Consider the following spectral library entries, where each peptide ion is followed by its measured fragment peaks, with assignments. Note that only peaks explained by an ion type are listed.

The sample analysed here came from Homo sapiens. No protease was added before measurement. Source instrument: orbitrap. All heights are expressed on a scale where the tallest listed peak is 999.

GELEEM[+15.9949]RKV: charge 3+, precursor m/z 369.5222
- 84.045,217 <immonium E-H2O>
- 84.082,315 <immonium K-NH3>
- 86.097,999 <immonium L/I>
- 102.056,328 <immonium E>
- 118.087,57 <y1>
- 159.077,724 <a2>
- 187.072,351 <b2>
- 307.500,33 <y7+++>
- 330.680,79 <y5-H2O++>
- 516.262,94 <y8-H2O++>
- 549.315,80 <y4>
- 561.282,61 <internal-EM[+15.9949]RK>
- 614.364,352 <y5-CH4SO>
- 678.361,355 <y5>
- 743.405,171 <y6-CH4SO>
- 789.395,513 <y6-H2O>
- 807.406,640 <y6>
- 856.491,380 <y7-CH4SO>
- 920.490,796 <y7>
Assignment confidence: high, 99%

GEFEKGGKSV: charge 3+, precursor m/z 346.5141
- 72.080,452 <immonium V>
- 84.045,220 <immonium E-H2O>
- 84.082,338 <immonium K-NH3>
- 102.056,459 <immonium E>
- 118.087,162 <y1>
- 120.081,978 <immonium F>
- 159.077,999 <a2>
- 186.124,54 <internal-KG>
- 187.072,404 <b2>
- 187.108,94 <y2-H2O>
- 205.119,246 <y2>
- 243.145,136 <internal-KGG>
- 249.124,505 <internal-EF-CO>
- 277.119,195 <internal-EF>
- 330.178,94 <internal-GGKS>
- 352.702,75 <y7++>
- 371.241,200 <internal-KGGK>
- 390.236,58 <y4>
- 447.258,360 <y5>
- 481.753,98 <y9-H2O++>
- 558.323,196 <y6-NH3>
- 575.352,837 <y6>
- 686.380,514 <y7-H2O>
- 704.390,137 <y7>
- 851.463,686 <y8>
Assignment confidence: high, 99%

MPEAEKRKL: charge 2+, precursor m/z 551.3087
- 84.082,60 <immonium K-NH3>
- 86.097,18 <immonium L/I>
- 102.056,13 <immonium E>
- 104.053,156 <immonium M>
- 201.106,27 <a2>
- 229.100,19 <b2>
- 260.197,13 <y2>
- 358.144,40 <b3>
- 372.742,15 <y6++>
- 544.396,59 <y4>
- 558.222,10 <b5>
- 673.435,45 <y5>
- 744.474,146 <y6>
- 855.506,62 <y7-H2O>
- 873.525,160 <y7>
- 952.556,22 <y8-H2O>
- 970.575,999 <y8>
Assignment confidence: high, 99%

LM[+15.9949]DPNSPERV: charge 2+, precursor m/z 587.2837
- 84.045,24 <immonium E-H2O>
- 86.097,223 <immonium L/I>
- 102.056,13 <immonium E>
- 118.087,12 <y1>
- 197.130,48 <b2-CH4SO>
- 212.103,13 <internal-PN>
- 261.127,96 <b2>
- 263.070,102 <internal-M[+15.9949]D>
- 274.188,28 <y2>
- 312.158,58 <b3-CH4SO>
- 376.154,167 <b3>
- 500.284,122 <y4>
- 555.280,73 <p-CH4SO++>
- 674.283,13 <b6>
- 701.356,55 <y6>
- 780.404,11 <y7-H2O>
- 781.390,35 <y7-NH3>
- 798.413,999 <y7>
- 913.441,441 <y8>
Assignment confidence: high, 99%